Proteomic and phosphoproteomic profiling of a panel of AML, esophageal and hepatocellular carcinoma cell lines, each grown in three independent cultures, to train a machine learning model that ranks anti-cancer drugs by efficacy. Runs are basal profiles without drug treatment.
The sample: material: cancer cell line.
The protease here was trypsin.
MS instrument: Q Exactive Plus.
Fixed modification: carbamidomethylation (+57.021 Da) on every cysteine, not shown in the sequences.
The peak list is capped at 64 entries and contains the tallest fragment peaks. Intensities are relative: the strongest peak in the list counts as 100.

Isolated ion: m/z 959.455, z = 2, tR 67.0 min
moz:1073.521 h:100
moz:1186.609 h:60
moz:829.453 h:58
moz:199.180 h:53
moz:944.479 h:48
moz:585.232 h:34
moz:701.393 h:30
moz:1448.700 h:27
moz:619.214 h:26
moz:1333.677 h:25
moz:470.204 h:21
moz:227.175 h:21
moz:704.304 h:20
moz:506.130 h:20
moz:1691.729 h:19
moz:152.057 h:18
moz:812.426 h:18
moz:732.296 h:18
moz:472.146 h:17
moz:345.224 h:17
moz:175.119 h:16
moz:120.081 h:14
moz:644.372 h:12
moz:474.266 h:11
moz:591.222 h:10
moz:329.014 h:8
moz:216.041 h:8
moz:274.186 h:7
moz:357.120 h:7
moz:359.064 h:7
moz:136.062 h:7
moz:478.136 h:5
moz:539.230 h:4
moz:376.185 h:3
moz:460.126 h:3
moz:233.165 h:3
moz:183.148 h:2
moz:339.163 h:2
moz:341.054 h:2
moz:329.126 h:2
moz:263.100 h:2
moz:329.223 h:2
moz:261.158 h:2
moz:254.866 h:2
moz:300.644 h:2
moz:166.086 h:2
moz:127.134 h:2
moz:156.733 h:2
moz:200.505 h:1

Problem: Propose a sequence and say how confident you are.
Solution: {"LIY(ph)DFIEDQGGLEAVR": 0.99}

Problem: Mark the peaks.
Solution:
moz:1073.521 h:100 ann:y(10)
moz:1186.609 h:60 ann:y(11)
moz:829.453 h:58 ann:y(8)
moz:199.180 h:53 ann:a(2)
moz:944.479 h:48 ann:y(9)
moz:585.232 h:34 ann:b(4)
moz:701.393 h:30 ann:y(7)
moz:1448.700 h:27 ann:y(13)
moz:619.214 h:26 ann:internal IY(ph)DF
moz:1333.677 h:25 ann:y(12)
moz:470.204 h:21 ann:b(3)
moz:227.175 h:21 ann:b(2)
moz:704.304 h:20 ann:a(5)
moz:506.130 h:20 ann:internal Y(ph)DF
moz:1691.729 h:19 ann:y(14)
moz:152.057 h:18 ann:none
moz:812.426 h:18 ann:y(8)-NH3
moz:732.296 h:18 ann:b(5)
moz:472.146 h:17 ann:internal IY(ph)D
moz:345.224 h:17 ann:y(3)
moz:175.119 h:16 ann:y(1)
moz:120.081 h:14 ann:imm. F
moz:644.372 h:12 ann:y(6)
moz:474.266 h:11 ann:y(4)
moz:591.222 h:10 ann:none
moz:329.014 h:8 ann:none
moz:216.041 h:8 ann:imm. Y(ph)
moz:274.186 h:7 ann:y(2)
moz:357.120 h:7 ann:internal IY(ph)
moz:359.064 h:7 ann:internal Y(ph)D
moz:136.062 h:7 ann:none
moz:478.136 h:5 ann:none
moz:539.230 h:4 ann:none
moz:376.185 h:3 ann:internal DFI
moz:460.126 h:3 ann:none
moz:233.165 h:3 ann:internal FI-CO
moz:183.148 h:2 ann:none
moz:339.163 h:2 ann:none
moz:341.054 h:2 ann:none
moz:329.126 h:2 ann:internal IY(ph)-CO
moz:263.100 h:2 ann:internal DF
moz:329.223 h:2 ann:none
moz:261.158 h:2 ann:internal FI
moz:254.866 h:2 ann:none
moz:300.644 h:2 ann:none
moz:166.086 h:2 ann:none
moz:127.134 h:2 ann:none
moz:156.733 h:2 ann:none
moz:200.505 h:1 ann:none

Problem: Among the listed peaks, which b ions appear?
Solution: b2, b3, b4 and b5.

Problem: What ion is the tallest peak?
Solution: The peak at m/z 1073.521 is assigned to y(10), which represents the last 10 residues (EDQGGLEAVR), charge 1+.

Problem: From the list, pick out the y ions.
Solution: y1, y2, y3, y4, y6, y7, y8, y9, y10, y11, y12, y13 and y14.

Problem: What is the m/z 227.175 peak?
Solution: The identity of the m/z 227.175 peak is b(2): the first 2 residues (LI), charge 1+.